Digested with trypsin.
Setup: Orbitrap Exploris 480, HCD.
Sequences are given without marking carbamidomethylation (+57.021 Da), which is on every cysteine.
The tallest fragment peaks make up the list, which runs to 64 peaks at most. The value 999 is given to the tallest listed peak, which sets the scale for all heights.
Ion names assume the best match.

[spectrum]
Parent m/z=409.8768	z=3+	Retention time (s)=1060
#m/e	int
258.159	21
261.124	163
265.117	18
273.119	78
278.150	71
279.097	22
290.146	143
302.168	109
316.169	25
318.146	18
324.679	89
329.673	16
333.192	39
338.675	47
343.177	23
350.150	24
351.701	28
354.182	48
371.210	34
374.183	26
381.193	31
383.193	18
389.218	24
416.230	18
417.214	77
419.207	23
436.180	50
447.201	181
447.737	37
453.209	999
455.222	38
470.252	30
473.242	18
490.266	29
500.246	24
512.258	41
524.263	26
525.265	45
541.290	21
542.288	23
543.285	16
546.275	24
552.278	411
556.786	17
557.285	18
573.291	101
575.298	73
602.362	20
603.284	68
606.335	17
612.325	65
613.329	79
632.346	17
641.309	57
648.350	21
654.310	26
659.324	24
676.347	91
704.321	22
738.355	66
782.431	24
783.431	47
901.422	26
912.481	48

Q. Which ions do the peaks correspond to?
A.
| m/z | ion |
|---|---|
| 261.124 | int(PY) |
| 273.119 | y2-NH3 |
| 279.097 | int(YD) |
| 290.146 | y2 |
| 329.673 | b5-H2O^2 |
| 338.675 | b5^2 |
| 350.150 | int(YW) |
| 389.218 | int(KPY) |
| 436.180 | y3-NH3 |
| 447.201 | int(PYW) |
| 453.209 | y3 |
| 473.242 | b4-NH3 |
| 490.266 | b4 |
| 546.275 | int(PYWV) |
| 552.278 | y4 |
| 575.298 | int(KPYW) |
| 648.350 | a5 |
| 659.324 | b5-NH3 |
| 676.347 | b5 |
| 738.355 | y5 |
| 901.422 | y6 |

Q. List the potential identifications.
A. TKPYWVYDR - 99%
Probably co-isolated: IAEEGIAAHWK (3+), giving y2 333.192, y3 470.252, y4 541.290, y5 612.325, y7 782.431